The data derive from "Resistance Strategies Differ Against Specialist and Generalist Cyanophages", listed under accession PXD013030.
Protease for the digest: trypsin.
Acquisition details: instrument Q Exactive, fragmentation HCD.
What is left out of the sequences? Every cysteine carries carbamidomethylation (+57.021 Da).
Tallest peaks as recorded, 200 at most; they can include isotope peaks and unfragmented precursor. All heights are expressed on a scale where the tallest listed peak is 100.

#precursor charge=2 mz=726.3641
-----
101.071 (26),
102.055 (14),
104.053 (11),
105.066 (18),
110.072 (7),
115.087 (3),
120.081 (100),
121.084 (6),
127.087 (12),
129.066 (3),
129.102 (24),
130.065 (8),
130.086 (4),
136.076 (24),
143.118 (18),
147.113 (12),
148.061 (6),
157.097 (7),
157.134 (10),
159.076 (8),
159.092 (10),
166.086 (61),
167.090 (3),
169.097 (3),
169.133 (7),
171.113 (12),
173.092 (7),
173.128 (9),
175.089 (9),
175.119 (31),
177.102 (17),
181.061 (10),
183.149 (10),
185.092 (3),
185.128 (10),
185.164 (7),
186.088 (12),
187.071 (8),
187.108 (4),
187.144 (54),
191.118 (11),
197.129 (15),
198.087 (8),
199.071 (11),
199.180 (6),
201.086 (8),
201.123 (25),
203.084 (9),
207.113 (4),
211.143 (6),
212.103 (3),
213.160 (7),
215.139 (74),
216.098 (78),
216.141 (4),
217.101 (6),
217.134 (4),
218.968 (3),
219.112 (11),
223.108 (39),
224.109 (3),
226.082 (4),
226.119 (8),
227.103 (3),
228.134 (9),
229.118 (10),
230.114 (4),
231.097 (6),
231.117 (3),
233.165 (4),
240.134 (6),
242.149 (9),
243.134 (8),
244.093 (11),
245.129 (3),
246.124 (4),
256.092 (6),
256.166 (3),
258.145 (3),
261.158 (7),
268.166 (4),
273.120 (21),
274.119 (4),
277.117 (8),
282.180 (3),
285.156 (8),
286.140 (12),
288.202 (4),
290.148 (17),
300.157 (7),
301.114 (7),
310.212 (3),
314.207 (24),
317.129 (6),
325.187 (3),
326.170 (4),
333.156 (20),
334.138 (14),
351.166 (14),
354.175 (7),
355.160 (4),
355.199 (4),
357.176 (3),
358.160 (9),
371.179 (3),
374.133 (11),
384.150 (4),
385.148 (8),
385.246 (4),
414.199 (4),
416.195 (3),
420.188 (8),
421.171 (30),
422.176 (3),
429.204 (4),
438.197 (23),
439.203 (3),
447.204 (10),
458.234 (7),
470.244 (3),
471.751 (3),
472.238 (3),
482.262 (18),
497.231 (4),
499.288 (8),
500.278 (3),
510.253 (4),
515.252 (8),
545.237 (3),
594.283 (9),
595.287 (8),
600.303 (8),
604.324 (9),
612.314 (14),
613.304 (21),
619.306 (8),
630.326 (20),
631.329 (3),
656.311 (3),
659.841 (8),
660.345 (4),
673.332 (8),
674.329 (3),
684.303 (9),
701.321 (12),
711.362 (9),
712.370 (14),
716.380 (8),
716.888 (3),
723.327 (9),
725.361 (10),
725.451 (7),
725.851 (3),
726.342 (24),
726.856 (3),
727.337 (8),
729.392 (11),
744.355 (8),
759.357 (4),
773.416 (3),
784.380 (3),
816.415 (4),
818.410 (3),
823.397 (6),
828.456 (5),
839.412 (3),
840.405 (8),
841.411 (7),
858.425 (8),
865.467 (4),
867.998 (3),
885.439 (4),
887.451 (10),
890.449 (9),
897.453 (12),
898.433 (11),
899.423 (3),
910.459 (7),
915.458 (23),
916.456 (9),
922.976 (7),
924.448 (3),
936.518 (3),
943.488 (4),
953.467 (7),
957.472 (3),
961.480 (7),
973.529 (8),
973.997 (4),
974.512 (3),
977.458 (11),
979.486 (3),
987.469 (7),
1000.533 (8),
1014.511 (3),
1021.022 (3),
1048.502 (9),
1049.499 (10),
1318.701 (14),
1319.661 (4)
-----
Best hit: TLVANMVEGVSQGF
Confidence in the match: 0.99
Competing matches: none in contention
Formula: C63H102N16O21S
Monoisotopic mass: 1450.7126 Da
Precursor error: +0.7 ppm
Cleavages seen: 12 of 13
Measured neutral mass: 1450.714 Da
Specificity: one end was not made by the enzyme
Peak annotations:
- 101.071: immonium Q
- 102.055: immonium E
- 104.053: immonium M
- 120.081: immonium F
- 121.084: immonium F+i
- 129.102: GV-CO internal
- 143.118: VA-CO internal
- 157.097: GV internal
- 159.076: EG-CO internal
- 166.086: y1
- 167.090: y1+i
- 169.097: VS-H2O internal
- 171.113: VA internal
- 185.164: LV-CO internal
- 186.088: AN internal
- 187.071: EG internal
- 187.108: VS internal
- 187.144: a2
- 197.129: b2-H2O
- 198.087: SQ-H2O internal
- 201.123: VE-CO internal
- 213.160: LV internal
- 215.139: b2
- 216.098: SQ internal
- 216.141: b2+i
- 217.101: SQ internal+i
- 223.108: y2
- 224.109: y2+i
- 229.118: VE internal
- 231.117: MV internal
- 273.120: SQG internal
- 285.156: VAN internal
- 286.140: VEG internal
- 314.207: b3
- 317.129: ANM internal
- 333.156: y3-H2O
- 334.138: y3-NH3
- 351.166: y3
- 385.246: b4
- 416.195: VANM internal
- 420.188: y4-H2O
- 421.171: y4-NH3
- 422.176: y4-NH3+i
- 438.197: y4
- 439.203: y4+i
- 482.262: b5-NH3
- 499.288: b5
- 594.283: y6
- 612.314: b6-H2O
- 613.304: b6-NH3
- 630.326: b6
- 631.329: b6+i
- 712.370: b7-NH3
- 723.327: y7
- 729.392: b7
- 858.425: b8
- 897.453: b9-H2O
- 898.433: b9-NH3
- 915.458: b9
- 916.456: b9+i